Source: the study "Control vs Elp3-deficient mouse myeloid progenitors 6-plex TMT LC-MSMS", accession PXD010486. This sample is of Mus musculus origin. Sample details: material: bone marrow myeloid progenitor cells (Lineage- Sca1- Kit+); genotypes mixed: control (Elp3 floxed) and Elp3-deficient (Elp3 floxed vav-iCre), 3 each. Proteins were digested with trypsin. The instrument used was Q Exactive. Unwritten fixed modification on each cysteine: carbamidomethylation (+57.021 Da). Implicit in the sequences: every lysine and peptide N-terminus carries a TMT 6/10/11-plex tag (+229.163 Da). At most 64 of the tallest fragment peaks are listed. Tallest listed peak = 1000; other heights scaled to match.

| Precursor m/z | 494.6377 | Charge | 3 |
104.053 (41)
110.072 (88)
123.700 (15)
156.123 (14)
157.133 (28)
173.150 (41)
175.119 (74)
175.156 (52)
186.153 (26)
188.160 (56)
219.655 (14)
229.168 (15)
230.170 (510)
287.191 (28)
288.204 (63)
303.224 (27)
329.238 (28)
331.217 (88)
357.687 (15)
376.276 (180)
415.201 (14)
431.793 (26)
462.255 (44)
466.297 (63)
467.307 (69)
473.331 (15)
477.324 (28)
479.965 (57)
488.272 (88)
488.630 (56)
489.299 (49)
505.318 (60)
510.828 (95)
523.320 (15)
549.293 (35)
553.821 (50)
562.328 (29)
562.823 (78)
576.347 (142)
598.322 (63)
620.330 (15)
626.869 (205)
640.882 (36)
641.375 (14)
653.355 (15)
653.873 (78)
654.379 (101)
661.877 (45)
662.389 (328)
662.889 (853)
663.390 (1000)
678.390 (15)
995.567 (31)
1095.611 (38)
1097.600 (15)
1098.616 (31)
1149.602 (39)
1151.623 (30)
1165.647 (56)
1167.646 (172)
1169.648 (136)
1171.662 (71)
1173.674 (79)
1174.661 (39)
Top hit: TMSAKEK 99%
Mods: only the fixed ones | Molecular formula: C56[13C]12H119N12[15N]3O18S | Explained intensity: 25% | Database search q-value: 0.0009 | Measured neutral mass: 1480.891 Da | Order not shown by the fragments: none
Explained peaks: 376.276 [y1+], 505.318 [y2+], 431.793 [y3++], 467.307 [y4++], 510.828 [y5++], 576.347 [y6++], 331.217 [b1+], 462.255 [b2+], 549.293 [b3+], 620.330 [b4+], 489.299 [b5++], 553.821 [b6++], 303.224 [a1+], 488.630 [parent-H2O+++], 104.053 [imm M], 230.170 [cleaved tag]